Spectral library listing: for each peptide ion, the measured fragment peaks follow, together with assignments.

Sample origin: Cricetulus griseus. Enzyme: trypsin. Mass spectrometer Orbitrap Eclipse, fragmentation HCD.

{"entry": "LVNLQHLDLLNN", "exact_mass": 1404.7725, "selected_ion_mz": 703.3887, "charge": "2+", "mass": [175.1186,185.0545,185.1643,188.0664,199.1806,200.1387,202.0818,212.0665,213.0496,213.1593,228.1332,229.0922,230.0762,247.1028,267.1494,327.2018,343.1618,366.1758,423.2933,440.2869,454.2373,474.2660,538.2627,572.3488,592.3408,606.3376,643.3865,705.4033,706.3884,721.3635,757.4278,779.3660,786.8622,793.3845,796.4854,806.4559,818.4816,819.5027,834.4446,835.4375,860.3965,878.4368,886.4750,906.4699,933.5134,947.5197,959.5016,977.5012,1017.5224,1018.5714,1029.5592,1046.5980,1061.5752,1062.5562,1079.5840,1090.5660,1111.5161,1131.6818,1143.6447,1159.6816,1176.5897,1193.6112,1273.7277,1274.7255], "abundance": [165,96,865,158,105,93,84,122,269,381,257,153,522,731,96,263,150,82,87,80,97,79,87,109,84,96,84,231,88,168,196,89,102,118,106,92,246,89,381,109,98,117,239,139,811,248,93,408,371,239,92,999,109,225,99,103,180,111,82,480,250,172,110,138], "assignment": ["","","a2","","","int. NL-CO","","","","b2","int. NL","y2-H2O","y2-NH3","y2","","b3","y3-NH3","int. HLD","","b4","","","","","","","","b6","","","","","","","","","b7","","","","","","","","b8","","","","","","","b9","y9-H2O","y9-NH3","y9","","","a10","","b10","y10-NH3","","b11","b11 13C"]}
How sure: 99%